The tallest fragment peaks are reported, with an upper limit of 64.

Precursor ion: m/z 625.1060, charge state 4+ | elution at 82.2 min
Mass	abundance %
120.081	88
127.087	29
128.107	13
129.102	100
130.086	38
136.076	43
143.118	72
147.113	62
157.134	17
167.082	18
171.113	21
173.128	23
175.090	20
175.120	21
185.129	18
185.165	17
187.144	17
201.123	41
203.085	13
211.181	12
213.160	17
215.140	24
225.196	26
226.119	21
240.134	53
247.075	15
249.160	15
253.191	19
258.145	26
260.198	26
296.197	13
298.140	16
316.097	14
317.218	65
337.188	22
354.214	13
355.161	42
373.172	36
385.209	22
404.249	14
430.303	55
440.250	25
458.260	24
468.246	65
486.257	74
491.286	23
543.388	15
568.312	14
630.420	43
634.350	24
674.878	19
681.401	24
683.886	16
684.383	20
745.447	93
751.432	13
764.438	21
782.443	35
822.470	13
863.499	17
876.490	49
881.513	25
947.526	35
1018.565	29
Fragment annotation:
mz,ion
147.113,y1 +K
260.198,y2 +I
317.218,y3 +G
430.303,y4 +L
543.388,y5 +I
630.420,y6 +S
745.447,y7 +D
876.490,y8 +M
947.526,y9 +A
1018.565,y10 +A
258.145,b2 +EK
373.172,b3 +D
486.257,b4 +I
634.350,b11++
683.886,b12++ +V
129.102,y1-H2O
130.086,y1-NH3
240.134,b2-H2O
355.161,b3-H2O
468.246,b4-H2O
674.878,b12-H2O++
458.260,a4
143.118,int(LG-CO)
157.134,int(LA-CO)
171.113,int(LG)
173.128,int(TV-CO)
175.090,int(AM-CO)
185.129,int(LA)
185.165,int(VL-CO)
187.144,int(LT-CO)
201.123,int(TV)
203.085,int(AM)
213.160,int(VL)
215.140,int(LT)
226.119,int(PQ)
247.075,int(MD)
354.214,int(PQK)
568.312,int(PQKDV)
684.383,b12++ iso1
Best hit: EKDIPQKDVLTVLAAMDSILGIK (very strong, 99%)
Molecular formula: C111H193N27O35S; Intensity explained: 70%; Measured neutral mass: 2496.395 Da

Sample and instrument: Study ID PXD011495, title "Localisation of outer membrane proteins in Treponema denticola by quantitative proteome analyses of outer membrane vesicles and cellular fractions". The sample comes from Treponema denticola ATCC 35405. The sample: strain: ATCC 35405. Enzyme used for proteolysis: trypsin. MS2 spectra: HCD, acquired on Q Exactive.